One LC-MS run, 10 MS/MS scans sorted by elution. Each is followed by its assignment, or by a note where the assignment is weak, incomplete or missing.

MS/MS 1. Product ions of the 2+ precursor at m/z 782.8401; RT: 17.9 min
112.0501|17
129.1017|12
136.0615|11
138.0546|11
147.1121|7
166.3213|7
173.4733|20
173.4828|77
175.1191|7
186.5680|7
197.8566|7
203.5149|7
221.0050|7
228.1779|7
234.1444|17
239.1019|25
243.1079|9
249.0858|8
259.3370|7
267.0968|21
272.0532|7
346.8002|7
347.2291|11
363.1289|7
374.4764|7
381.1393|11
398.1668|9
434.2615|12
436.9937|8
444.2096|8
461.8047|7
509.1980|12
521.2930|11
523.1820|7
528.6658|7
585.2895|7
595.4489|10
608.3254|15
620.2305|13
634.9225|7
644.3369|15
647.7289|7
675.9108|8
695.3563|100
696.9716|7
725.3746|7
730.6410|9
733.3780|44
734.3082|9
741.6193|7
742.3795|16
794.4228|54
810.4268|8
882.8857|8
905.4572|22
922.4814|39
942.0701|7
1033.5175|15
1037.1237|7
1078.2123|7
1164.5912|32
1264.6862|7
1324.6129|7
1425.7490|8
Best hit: MS[+79.9663]TNQQVSSSSLSK via the M+1 peak
Reliability: 0.70
Not ruled out: MST[+79.9663]NQQVSSSSLSK via the M+1 peak (prob. 0.30)
The fragments leave the site open.
Precursor neutral mass: 1563.666 Da (M+1 peak)
Annotation under the best match:
129.1017 y1-H2O
147.1121 y1
234.1444 y2
347.2291 y3
434.2615 y4
521.2930 y5
608.3254 y6
695.3563 y7
794.4228 y8
905.4572 y9-NH3
922.4814 y9
1033.5175 y10-NH3
1164.5912 y11

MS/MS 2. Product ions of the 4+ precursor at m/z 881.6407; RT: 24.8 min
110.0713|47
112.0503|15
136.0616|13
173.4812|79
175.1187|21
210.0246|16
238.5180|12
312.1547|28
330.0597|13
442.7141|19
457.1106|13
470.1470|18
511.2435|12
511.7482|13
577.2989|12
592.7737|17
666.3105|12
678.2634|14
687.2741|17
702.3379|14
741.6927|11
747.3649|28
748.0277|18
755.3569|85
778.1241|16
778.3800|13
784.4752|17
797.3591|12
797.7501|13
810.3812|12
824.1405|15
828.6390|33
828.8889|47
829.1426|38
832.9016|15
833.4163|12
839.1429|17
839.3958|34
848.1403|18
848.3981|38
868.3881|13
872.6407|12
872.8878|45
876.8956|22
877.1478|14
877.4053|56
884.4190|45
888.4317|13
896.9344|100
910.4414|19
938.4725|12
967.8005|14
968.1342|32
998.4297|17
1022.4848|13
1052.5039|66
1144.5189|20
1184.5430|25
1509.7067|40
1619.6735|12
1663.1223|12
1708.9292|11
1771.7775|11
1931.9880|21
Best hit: MS[+79.9663]DAHTAVHGGHHPVDPSVPVEYHHEENSLR via the M+2 peak
Reliability: 0.55
Not ruled out: MSDAHT[+79.9663]AVHGGHHPVDPSVPVEYHHEENSLR via the M+2 peak (prob. 0.35)
The fragments leave the site open.
Precursor neutral mass: 3522.534 Da (M+2 peak)
Annotation under the best match:
110.0713 Imm-H
175.1187 y1
312.1547 internal PVD
442.7141 y7++
511.2435 y8++
511.7482 y8++ iso1
592.7737 y9++
747.3649 y6
755.3569 y12++
839.3958 y14-H2O++
884.4190 y7
896.9344 y15++
1052.5039 y18++
1184.5430 y9
1509.7067 y12

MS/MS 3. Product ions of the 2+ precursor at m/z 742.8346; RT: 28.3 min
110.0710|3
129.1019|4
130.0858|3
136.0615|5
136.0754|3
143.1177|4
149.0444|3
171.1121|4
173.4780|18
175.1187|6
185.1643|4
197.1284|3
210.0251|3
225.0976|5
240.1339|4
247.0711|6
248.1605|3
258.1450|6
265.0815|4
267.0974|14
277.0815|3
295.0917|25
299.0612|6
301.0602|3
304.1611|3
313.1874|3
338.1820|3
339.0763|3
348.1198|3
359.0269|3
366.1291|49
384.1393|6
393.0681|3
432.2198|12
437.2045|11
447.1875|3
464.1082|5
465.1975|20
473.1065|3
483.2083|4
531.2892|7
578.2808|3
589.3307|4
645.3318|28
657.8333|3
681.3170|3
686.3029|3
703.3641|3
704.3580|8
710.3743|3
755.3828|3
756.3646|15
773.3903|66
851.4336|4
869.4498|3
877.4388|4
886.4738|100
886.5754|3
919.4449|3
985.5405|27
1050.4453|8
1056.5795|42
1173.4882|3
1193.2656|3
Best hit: MS[+79.9663]EAVIQNVQER via the M+1 peak
Reliability: 0.99
Precursor neutral mass: 1483.655 Da (M+1 peak)
Annotation:
143.1177 internal AV-CO
171.1121 internal AV
175.1187 y1
304.1611 y2
432.2198 y3
531.2892 y4
645.3318 y5
755.3828 y6-H2O
756.3646 y6-NH3
773.3903 y6
869.4498 y7-NH3
886.4738 y7
985.5405 y8
1056.5795 y9

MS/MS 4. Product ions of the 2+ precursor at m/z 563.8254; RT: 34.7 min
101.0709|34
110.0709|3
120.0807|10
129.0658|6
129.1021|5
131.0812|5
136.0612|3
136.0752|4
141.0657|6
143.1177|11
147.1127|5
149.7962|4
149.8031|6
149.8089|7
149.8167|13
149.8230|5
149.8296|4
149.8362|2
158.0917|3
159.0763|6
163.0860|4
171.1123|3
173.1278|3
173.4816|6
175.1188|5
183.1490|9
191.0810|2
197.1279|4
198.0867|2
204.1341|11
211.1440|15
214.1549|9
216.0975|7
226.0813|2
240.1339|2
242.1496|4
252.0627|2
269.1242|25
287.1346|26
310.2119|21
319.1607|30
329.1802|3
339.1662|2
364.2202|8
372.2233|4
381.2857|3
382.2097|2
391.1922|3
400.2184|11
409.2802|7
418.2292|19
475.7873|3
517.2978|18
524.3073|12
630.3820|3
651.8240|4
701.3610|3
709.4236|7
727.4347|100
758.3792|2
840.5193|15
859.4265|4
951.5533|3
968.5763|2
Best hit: ASQLPIVVN[+0.9840]GK
Reliability: 0.99
Precursor neutral mass: 1125.636 Da
Annotation:
101.0709 Imm-Q
129.1021 y1-H2O
131.0812 a2
141.0657 b2-H2O
147.1127 y1
159.0763 b2
183.1490 internal LP-CO
198.0867 internal SQ-H2O
204.1341 y2
211.1440 internal LP
214.1549 internal QL-CO
216.0975 internal SQ
242.1496 internal QL
269.1242 b3-H2O
287.1346 b3
310.2119 internal PIV
319.1607 y3
329.1802 internal SQL
364.2202 y7++
372.2233 a4
382.2097 b4-H2O
400.2184 b4
409.2802 internal PIVV
418.2292 y4
517.2978 y5
524.3073 internal PIVVN[+0.9840]
630.3820 y6
709.4236 b7
727.4347 y7
840.5193 y8
951.5533 y9-NH3
968.5763 y9

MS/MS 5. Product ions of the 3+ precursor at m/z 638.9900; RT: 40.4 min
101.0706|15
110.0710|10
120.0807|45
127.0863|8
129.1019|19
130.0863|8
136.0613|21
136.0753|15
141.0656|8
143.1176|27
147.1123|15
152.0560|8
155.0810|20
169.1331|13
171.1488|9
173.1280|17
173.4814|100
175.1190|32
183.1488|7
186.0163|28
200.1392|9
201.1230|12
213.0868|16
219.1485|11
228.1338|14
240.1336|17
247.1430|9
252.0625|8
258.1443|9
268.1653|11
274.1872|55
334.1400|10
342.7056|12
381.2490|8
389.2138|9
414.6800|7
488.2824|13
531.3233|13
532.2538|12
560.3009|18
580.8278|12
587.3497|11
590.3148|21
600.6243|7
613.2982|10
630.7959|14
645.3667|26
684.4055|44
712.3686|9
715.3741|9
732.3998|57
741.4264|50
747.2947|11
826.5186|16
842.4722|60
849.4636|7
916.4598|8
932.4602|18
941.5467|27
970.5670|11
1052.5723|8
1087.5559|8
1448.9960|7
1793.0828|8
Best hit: MSKGY[+79.9663]VVQVTGPVVDVR via the M+1 peak
Reliability: 0.70
Not ruled out: MS[+79.9663]KGYVVQVTGPVVDVR via the M+1 peak (prob. 0.30)
The fragments leave the site open.
Precursor neutral mass: 1913.948 Da (M+1 peak)
Annotation under the best match:
101.0706 Imm-Q
136.0753 Imm-Y
175.1190 y1
240.1336 internal VTG-H2O
258.1443 internal VTG
274.1872 y2
342.7056 y6++
389.2138 y3
488.2824 y4
587.3497 y5
684.4055 y6
741.4264 y7
842.4722 y8
941.5467 y9
1052.5723 y10-NH3

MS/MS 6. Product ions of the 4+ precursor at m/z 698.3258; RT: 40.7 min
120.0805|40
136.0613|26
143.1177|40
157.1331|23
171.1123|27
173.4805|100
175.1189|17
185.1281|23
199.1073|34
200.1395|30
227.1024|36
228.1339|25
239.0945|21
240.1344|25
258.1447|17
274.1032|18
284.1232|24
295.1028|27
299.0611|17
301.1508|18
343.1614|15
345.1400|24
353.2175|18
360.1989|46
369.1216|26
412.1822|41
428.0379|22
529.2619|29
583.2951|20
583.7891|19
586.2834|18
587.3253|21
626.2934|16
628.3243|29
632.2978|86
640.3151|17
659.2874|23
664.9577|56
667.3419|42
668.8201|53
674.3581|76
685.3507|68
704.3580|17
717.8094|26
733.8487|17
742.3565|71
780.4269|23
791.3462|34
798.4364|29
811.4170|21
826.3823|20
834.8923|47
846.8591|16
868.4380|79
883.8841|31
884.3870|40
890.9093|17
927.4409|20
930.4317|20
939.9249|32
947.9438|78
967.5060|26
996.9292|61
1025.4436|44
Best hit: LASGEAVGLPEGQFGNS[+79.9663]EVGHSNIGAGR
Reliability: 0.99
Precursor neutral mass: 2789.274 Da; Termini: one end was not made by the enzyme
Annotation:
120.0805 Imm-F
143.1177 internal AV-CO
157.1331 a2
171.1123 internal AV
175.1189 y1
185.1281 b2
199.1073 internal PE-CO
200.1395 internal NI-CO
227.1024 internal PE
228.1339 internal NI
274.1032 internal SGE
284.1232 internal PEG
345.1400 internal ASGE
360.1989 y4
412.1822 internal PEGQ
529.2619 b6
587.3253 y6
628.3243 b7
640.3151 y13-H3PO4++
664.9577 y19+++
667.3419 b8-H2O
668.8201 y14-H3PO4++
674.3581 y7
685.3507 b8
717.8094 y14++
742.3565 y15-H3PO4++
780.4269 b9-H2O
791.3462 y15++
798.4364 b9
811.4170 y8
834.8923 y17-H3PO4++
846.8591 y16-NH3++
868.4380 y9
883.8841 y17++
884.3870 y17++ iso1
947.9438 y19-H3PO4++
967.5060 y10
996.9292 y19++

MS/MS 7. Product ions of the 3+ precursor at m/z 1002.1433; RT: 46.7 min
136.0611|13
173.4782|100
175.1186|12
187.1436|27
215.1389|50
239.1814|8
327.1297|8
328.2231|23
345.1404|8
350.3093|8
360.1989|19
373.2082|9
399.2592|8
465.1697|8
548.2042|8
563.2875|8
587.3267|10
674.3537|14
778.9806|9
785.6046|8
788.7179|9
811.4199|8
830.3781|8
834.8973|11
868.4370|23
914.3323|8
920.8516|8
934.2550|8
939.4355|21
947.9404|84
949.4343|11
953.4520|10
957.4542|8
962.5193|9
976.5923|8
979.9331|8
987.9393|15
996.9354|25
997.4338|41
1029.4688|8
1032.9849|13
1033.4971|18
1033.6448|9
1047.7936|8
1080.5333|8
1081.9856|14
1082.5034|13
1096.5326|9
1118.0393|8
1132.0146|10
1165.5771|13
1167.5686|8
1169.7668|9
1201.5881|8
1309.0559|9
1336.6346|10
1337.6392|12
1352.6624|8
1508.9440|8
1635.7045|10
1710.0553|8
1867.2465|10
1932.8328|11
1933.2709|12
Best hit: TLLASGEAVGLPEGQFGNS[+79.9663]EVGHSNIGAGR
Reliability: 0.99
Precursor neutral mass: 3003.408 Da; Termini: one end was not made by the enzyme
Annotation:
175.1186 y1
187.1436 a2
215.1389 b2
328.2231 b3
345.1404 internal ASGE
360.1989 y4
399.2592 b4
587.3267 y6
674.3537 y7
811.4199 y8
834.8973 y17-H3PO4++
868.4370 y9
947.9404 y19-H3PO4++
996.9354 y19++
997.4338 y19++ iso1
1032.9849 y21-H3PO4++
1081.9856 y21++
1118.0393 y23-H3PO4++
1165.5771 y12-H3PO4
1336.6346 y14-H3PO4
1337.6392 y14-H3PO4 iso1

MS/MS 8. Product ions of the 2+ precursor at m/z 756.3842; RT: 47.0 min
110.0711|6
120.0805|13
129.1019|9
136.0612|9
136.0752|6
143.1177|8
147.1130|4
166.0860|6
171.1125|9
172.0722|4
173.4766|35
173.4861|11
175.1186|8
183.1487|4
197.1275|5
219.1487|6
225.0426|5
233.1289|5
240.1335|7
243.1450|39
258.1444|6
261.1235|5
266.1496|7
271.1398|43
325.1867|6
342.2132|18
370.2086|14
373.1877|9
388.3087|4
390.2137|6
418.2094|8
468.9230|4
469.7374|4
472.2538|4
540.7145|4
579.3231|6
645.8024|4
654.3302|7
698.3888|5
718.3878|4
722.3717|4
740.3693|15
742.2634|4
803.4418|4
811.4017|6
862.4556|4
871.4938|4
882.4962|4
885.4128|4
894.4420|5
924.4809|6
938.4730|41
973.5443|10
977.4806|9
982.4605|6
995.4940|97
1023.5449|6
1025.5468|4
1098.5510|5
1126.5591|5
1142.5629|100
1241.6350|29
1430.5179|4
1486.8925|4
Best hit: GGGVVFGPTPRSYAF
Reliability: 0.99
Precursor neutral mass: 1510.754 Da; Termini: one end was not made by the enzyme
Annotation:
120.0805 Imm-F
136.0752 Imm-Y
166.0860 y1
172.0722 b3
243.1450 a4
271.1398 b4
342.2132 a5
370.2086 b5
469.7374 y8++
740.3693 y6
938.4730 y8
977.4806 y9-H2O
995.4940 y9
1025.5468 b11
1142.5629 y10
1241.6350 y11

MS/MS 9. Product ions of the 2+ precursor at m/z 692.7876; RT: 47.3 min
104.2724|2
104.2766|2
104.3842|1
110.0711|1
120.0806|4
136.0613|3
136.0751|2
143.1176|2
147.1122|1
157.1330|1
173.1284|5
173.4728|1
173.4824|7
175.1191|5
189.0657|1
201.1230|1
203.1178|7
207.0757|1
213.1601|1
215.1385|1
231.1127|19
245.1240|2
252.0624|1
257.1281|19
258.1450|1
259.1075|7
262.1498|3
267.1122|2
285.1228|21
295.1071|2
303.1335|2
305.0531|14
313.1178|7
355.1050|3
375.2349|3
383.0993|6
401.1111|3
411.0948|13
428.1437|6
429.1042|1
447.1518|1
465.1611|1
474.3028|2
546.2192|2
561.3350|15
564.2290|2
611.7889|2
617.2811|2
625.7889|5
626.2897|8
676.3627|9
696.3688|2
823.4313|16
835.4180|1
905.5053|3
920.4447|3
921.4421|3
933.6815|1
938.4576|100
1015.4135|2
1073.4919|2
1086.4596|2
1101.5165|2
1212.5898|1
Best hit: MAY[+79.9663]DFDSVISR via the M+1 peak
Reliability: 0.99
Precursor neutral mass: 1383.561 Da (M+1 peak)
Annotation:
120.0806 Imm-F
136.0751 Imm-Y
173.1284 internal IS-CO
175.1191 y1
201.1230 internal IS
213.1601 internal VI
245.1240 y2-NH3
262.1498 y2
375.2349 y3
465.1611 internal DFDS
474.3028 y4
561.3350 y5
676.3627 y6
823.4313 y7
920.4447 y8-H2O
921.4421 y8-H2O iso1
938.4576 y8

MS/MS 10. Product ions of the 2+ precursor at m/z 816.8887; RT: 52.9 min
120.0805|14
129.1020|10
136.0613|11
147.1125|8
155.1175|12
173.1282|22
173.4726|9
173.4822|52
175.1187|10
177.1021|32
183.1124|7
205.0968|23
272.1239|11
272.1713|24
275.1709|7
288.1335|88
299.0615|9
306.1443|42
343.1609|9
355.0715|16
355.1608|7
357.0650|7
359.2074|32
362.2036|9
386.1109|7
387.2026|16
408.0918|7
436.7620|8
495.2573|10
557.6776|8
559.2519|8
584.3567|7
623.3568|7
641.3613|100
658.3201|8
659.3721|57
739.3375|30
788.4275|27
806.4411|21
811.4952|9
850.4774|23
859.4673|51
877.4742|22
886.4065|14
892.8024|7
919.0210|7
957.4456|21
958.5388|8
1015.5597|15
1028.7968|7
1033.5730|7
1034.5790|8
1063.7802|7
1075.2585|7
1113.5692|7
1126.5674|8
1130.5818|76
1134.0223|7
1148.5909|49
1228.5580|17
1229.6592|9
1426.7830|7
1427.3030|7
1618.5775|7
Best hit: GFT[+79.9663]VN[+0.9840]GVAFPSLSGAK
Reliability: 0.50
Not ruled out: GFTVNGVAFPS[+79.9663]LSGAK via the M+1 peak (prob. 0.35)
Precursor neutral mass: 1631.763 Da
Annotation under the best match:
120.0805 Imm-F
129.1020 y1-H2O
147.1125 y1
177.1021 a2
205.0968 b2
272.1239 internal VN[+0.9840]G
275.1709 y3
288.1335 b3-H3PO4
343.1609 internal N[+0.9840]GVA
362.2036 y4
386.1109 b3
387.2026 b4-H3PO4
559.2519 b6-H3PO4
641.3613 y7-H2O
658.3201 b7-H3PO4
659.3721 y7
788.4275 y8-H2O
806.4411 y8
859.4673 y9-H2O
877.4742 y9
958.5388 y10-H2O
1015.5597 y11-H2O
1033.5730 y11
1034.5790 y11 iso1
1130.5818 y12-H2O
1148.5909 y12
1229.6592 y13-H2O

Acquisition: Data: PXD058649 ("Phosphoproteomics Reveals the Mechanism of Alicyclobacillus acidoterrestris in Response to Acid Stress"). The biological material was derived from Alicyclobacillus acidoterrestris. The sample: material: cells; medium: AAM medium. The digest was prepared with trypsin. How were the spectra acquired? On Q Exactive HF, using HCD.